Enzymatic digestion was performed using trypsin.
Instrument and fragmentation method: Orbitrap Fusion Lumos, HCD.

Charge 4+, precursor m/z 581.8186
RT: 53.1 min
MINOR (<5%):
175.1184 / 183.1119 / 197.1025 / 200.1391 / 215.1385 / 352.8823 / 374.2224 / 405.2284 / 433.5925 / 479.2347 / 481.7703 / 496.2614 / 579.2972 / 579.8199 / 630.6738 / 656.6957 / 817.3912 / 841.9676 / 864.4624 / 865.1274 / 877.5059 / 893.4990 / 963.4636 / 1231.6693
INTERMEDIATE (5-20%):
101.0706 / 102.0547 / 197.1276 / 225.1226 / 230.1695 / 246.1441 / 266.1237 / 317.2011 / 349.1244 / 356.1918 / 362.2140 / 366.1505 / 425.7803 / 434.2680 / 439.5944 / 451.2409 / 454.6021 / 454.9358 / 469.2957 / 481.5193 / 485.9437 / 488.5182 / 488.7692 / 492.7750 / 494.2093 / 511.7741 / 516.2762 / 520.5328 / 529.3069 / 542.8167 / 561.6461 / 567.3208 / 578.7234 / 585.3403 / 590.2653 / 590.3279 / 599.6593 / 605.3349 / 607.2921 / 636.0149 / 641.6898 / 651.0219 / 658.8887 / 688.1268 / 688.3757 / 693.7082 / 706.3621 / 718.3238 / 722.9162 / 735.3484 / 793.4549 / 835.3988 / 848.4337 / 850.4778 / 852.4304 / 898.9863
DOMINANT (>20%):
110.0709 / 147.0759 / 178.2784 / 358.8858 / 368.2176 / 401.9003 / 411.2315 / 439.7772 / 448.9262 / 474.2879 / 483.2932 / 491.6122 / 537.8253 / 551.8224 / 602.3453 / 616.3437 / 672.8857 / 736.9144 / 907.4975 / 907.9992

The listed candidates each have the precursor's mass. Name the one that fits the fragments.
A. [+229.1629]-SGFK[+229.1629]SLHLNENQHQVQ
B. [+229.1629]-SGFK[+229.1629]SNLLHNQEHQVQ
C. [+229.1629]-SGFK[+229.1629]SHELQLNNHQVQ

C ([+229.1629]-SGFK[+229.1629]SHELQLNNHQVQ). How many b and y ions does each candidate match? 10 for A, 10 for B and 24 for C.

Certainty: almost certain, 99%
Peak labels:
b5²⁺ 483.2932
b7³⁺ 411.2315
b6²⁺ 551.8224
b7²⁺ 616.3437
H immonium 110.0709
b9²⁺ 736.9144
b9³⁺ 491.6122
b4²⁺ 439.7772
b8³⁺ 448.9262
b12²⁺ 13C 907.9992
b8²⁺ 672.8857
b5-H2O²⁺ 474.2879
b6³⁺ 368.2176
b12²⁺ 907.4975
y1 147.0759
b12-NH3²⁺ 898.9863
b11²⁺ 850.4778
b11³⁺ 567.3208
y2 246.1441
cleaved tag 230.1695
b12³⁺ 605.3349
b13³⁺ 651.0219
b10³⁺ 529.3069
int NNHQ 494.2093
Q immonium 101.0706
y7 852.4304
int HQ 266.1237
b6-H2O²⁺ 542.8167
b10²⁺ 793.4549
y3-H2O 356.1918
b14³⁺ 693.7082
E immonium 102.0547
int NNH 366.1505
y7-NH3 835.3988
b1 317.2011
b11-NH3²⁺ 841.9676
b2 374.2224
int LNNH 479.2347
b7 1231.6693
y8-NH3 963.4636